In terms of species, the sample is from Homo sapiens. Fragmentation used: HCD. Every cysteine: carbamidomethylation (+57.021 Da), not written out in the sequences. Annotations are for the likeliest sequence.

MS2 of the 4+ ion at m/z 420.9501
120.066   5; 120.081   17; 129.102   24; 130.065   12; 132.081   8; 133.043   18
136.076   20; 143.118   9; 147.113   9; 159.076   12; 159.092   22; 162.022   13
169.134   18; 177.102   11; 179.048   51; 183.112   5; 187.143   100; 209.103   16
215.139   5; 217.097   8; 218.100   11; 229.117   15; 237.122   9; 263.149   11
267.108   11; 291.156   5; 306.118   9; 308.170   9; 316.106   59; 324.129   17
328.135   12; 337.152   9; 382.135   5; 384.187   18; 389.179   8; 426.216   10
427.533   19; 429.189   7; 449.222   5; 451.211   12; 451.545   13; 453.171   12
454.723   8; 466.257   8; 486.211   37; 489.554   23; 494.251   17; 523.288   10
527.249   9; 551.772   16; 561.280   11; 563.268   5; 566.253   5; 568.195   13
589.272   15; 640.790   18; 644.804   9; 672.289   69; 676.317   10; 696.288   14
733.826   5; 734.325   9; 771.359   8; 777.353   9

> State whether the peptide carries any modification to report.
No, none to report.

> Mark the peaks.
y1 179.05
y2 316.11
y3 429.19
y4 486.21
y5 672.29
y6 771.36
y10(2+) 640.79
y10(3+) 427.53
y11(2+) 676.32
y11(3+) 451.21
y12(2+) 733.83
y12(3+) 489.55
y13(3+) 527.25
b2 215.14
a2 187.14
internal AH 209.10
internal LD 229.12
internal HE 267.11
internal GLH 308.17
internal DAH 324.13
internal HED 382.14
internal DAHE 453.17
internal WGLH 494.25
imm(C(cam)) 133.04
imm(W) 159.09
y11(3+)+i 451.55

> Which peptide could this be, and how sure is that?
TLDAHEDKVWGLHC
Certainty: confident
Runners-up: nothing close

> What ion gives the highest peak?
At m/z 187.143 the ion is a2, which denotes the first 2 residues (TL), charge 1+, minus CO.

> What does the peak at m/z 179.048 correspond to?
That peak, m/z 179.048, is y1: the last residue (C), charge 1+.